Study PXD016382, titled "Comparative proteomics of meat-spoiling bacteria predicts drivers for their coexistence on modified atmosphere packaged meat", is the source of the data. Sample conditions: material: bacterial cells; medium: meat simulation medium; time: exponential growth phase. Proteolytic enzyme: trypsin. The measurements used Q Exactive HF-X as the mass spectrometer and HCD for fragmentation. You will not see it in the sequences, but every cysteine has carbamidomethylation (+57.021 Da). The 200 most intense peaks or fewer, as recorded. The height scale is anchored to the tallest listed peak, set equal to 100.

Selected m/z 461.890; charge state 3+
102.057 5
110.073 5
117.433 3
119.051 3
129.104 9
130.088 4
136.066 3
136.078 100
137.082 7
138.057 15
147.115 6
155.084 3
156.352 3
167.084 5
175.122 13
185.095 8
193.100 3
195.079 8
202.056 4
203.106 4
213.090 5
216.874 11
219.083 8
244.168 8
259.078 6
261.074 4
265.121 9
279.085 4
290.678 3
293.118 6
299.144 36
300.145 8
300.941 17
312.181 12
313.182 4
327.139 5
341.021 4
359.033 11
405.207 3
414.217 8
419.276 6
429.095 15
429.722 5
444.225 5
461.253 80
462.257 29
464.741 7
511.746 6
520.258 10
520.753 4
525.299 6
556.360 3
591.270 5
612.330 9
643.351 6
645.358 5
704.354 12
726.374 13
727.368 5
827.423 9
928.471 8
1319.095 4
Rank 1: YYETTNSNVHR 0.99
Modified residues: none; Bond coverage: 8 of 10; Protein: Cysteine desulfurase (sufS, A0A1D2JWC2); Protein positions: 44-54
Fragment annotation: 136.078 = imm Y, 299.144 = a2, 175.122 = y1, 726.374 = y6, 312.181 = y2, 520.258 = y9-H2O^2+, 612.330 = y5, 265.121 = YE-CO internal, 827.423 = y7, 928.471 = y8, 300.145 = a2 M+1, 414.217 = y7^2+, 185.095 = TT-H2O internal, 464.741 = y8^2+, 137.082 = imm Y M+1, 293.118 = YE internal, 525.299 = y4, 327.139 = b2, 102.057 = imm E, 110.073 = imm H, 203.106 = TT internal, 313.182 = y2 M+1, 405.207 = y7-H2O^2+